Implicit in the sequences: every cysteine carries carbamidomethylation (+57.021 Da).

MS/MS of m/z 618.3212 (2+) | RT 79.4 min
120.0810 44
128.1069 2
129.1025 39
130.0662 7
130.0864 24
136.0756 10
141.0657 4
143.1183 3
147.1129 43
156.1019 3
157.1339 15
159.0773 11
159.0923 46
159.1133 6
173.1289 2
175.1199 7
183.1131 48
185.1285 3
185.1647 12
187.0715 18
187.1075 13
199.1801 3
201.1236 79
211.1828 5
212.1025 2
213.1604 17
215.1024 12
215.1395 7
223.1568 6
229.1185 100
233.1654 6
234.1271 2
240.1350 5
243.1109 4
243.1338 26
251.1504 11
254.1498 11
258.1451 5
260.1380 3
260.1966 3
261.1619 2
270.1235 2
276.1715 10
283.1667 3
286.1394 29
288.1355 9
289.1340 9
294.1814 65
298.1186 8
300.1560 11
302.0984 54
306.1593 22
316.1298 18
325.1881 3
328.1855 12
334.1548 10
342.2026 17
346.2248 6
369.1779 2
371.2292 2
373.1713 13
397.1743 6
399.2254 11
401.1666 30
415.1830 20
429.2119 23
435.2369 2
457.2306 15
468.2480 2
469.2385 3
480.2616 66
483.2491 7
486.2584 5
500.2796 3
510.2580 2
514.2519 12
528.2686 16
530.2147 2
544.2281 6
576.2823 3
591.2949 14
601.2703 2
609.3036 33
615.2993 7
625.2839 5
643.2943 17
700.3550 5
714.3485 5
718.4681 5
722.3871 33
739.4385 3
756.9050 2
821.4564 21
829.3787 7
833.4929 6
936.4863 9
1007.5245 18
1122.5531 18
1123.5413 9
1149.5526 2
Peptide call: IDADVLEWFK
Confidence: very high, 99%
Alternative assignments: -
Elemental formula: C59H86N12O17 | Calculated monoisotopic mass: 1234.6234 Da | Precursor mass error: +3.6 ppm | Backbone bonds with an ion: 9 of 9 | Measured neutral mass: 1234.628 Da | Residues the ladder does not order: none
Identified fragments:
120.0810 immonium F
129.1025 y1-H2O
130.0864 y1-NH3
147.1129 y1
159.0773 int. DA-CO
159.0923 immonium W
185.1647 int. VL-CO
187.0715 int. DA
187.1075 int. DV-CO
201.1236 a2
213.1604 int. VL
215.1024 int. DV
215.1395 int. LE-CO
229.1185 b2
243.1338 int. LE
276.1715 y2-H2O
286.1394 int. ADV
288.1355 int. EW-CO
294.1814 y2
298.1186 int. EW-H2O
300.1560 b3
302.0984 int. DAD
306.1593 int. WF-CO
316.1298 int. EW
328.1855 int. DVL
334.1548 int. WF
342.2026 int. VLE
397.1743 b4-H2O
399.2254 int. ADVL
401.1666 int. DADV
415.1830 b4
429.2119 int. LEW
457.2306 int. DVLE
480.2616 y3
486.2584 a5
514.2519 b5
576.2823 int. LEWF
591.2949 y4-H2O
609.3036 y4
722.3871 y5
821.4564 y6
936.4863 y7
1007.5245 y8
1122.5531 y9

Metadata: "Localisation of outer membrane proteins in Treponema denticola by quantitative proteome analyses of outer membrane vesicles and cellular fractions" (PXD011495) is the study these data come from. Species: Treponema denticola ATCC 35405. Recorded for this sample: strain: ATCC 35405. Proteolytic enzyme: trypsin. These are HCD spectra acquired on Q Exactive.